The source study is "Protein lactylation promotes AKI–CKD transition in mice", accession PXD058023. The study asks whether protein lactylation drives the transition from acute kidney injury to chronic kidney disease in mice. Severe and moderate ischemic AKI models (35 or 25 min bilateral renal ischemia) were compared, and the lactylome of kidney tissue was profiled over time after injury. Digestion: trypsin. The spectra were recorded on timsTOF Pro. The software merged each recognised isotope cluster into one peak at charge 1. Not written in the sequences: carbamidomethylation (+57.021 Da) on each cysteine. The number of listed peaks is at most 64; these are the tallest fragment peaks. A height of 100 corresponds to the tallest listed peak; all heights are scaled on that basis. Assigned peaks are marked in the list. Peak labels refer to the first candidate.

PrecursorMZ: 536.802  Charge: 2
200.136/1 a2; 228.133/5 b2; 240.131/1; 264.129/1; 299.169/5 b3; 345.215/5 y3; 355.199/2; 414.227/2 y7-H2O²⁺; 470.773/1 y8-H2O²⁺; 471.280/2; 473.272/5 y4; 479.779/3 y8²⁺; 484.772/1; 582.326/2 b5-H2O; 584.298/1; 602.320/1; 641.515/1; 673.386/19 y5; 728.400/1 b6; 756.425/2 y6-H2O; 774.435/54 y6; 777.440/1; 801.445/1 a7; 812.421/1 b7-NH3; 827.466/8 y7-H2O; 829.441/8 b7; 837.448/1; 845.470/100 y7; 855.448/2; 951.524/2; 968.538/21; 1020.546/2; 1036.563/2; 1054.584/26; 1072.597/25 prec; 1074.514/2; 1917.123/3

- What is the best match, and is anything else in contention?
  NLATK[Lactyl]QTPK [0.90]

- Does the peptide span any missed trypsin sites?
  None.

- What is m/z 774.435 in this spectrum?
  Peak at m/z 774.435, assigned y6: the last 6 residues (TKQTPK), charge 1+.

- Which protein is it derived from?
  Succinate--CoA ligase [GDP-forming] subunit beta, mitochondrial (Suclg2, Q9Z2I8), residues 125 to 133.

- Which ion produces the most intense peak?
  The ion y7 gives the peak at m/z 845.470; it corresponds to the last 7 residues (ATKQTPK), charge 1+.